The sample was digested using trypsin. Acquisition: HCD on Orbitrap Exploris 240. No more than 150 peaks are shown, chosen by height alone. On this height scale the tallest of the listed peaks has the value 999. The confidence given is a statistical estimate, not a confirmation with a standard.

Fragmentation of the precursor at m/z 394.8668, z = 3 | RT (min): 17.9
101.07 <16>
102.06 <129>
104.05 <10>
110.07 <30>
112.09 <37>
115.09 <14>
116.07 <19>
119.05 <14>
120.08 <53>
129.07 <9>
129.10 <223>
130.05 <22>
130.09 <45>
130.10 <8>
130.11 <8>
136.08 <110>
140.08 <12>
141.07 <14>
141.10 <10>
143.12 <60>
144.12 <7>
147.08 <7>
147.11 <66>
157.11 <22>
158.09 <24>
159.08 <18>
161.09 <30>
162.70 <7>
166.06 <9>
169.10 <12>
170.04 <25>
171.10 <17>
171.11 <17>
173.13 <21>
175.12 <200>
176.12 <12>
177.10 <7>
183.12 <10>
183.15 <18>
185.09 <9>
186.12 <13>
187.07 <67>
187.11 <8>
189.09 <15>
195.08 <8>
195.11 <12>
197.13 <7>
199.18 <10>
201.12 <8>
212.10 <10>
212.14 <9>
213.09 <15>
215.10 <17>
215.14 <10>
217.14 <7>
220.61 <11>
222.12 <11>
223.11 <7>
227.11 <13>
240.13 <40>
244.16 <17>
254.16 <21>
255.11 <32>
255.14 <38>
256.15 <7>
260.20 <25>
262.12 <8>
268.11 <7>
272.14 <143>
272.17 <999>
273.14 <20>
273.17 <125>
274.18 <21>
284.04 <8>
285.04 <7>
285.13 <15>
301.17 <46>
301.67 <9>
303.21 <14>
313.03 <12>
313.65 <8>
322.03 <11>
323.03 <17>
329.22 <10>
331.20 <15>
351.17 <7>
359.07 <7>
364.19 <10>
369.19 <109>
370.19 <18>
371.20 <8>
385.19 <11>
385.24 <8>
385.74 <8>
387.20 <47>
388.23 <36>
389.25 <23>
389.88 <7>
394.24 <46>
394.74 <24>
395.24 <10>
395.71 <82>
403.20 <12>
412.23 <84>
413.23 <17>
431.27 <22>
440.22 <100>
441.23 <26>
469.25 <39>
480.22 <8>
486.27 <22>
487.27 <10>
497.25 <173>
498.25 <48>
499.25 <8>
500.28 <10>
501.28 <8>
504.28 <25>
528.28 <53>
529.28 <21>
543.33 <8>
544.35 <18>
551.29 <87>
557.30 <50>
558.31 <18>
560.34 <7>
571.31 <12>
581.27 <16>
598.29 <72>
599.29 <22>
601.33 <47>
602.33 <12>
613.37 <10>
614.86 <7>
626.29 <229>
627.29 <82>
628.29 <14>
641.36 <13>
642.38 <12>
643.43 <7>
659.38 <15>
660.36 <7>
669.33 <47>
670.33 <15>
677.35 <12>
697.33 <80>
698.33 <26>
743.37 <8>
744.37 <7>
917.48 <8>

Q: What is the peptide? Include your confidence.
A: RDPAGEAVDPR
How sure: high
Close rivals: none

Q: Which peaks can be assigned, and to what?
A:
y2 272.17
b6 626.29
y1 175.12
b5 497.25
b2 272.14
imm E 102.06
y2 M+1 273.17
b3 369.19
b4 440.22
a4 412.23
b6 M+1 627.29
b7 697.33
a6 598.29
GE internal 187.07
AV-CO internal 143.12
y5 557.30
b5 M+1 498.25
a7 669.33
y3 387.20
a5 469.25
y2-NH3 255.14
imm R-NH3 112.09
b2-NH3 255.11
b7 M+1 698.33
b4 M+1 441.23
y1-NH3 158.09
y1-H2O 157.11
y4 486.27
a6 M+1 599.29
y2-H2O 254.16
b2 M+1 273.14
b3 M+1 370.19
y5 M+1 558.31
GE-CO internal 159.08
AV internal 171.11
VD internal 215.10
a4 M+1 413.23
AG-CO internal 101.07
a7 M+1 670.33
DP internal 213.09
b6 M+2 628.29
y1 M+1 176.12
PA internal 169.10
b4(2+) 220.61
PA-CO internal 141.10
b4-NH3(2+) 212.10
y4 M+1 487.27
AG internal 129.07
DP-CO internal 185.09
b5 M+2 499.25
VD-CO internal 187.11
b6(2+) 313.65
y7 743.37
b5-NH3 480.22
b3-H2O 351.17
y2-NH3 M+1 256.15
AV-CO internal M+1 144.12
y7 M+1 744.37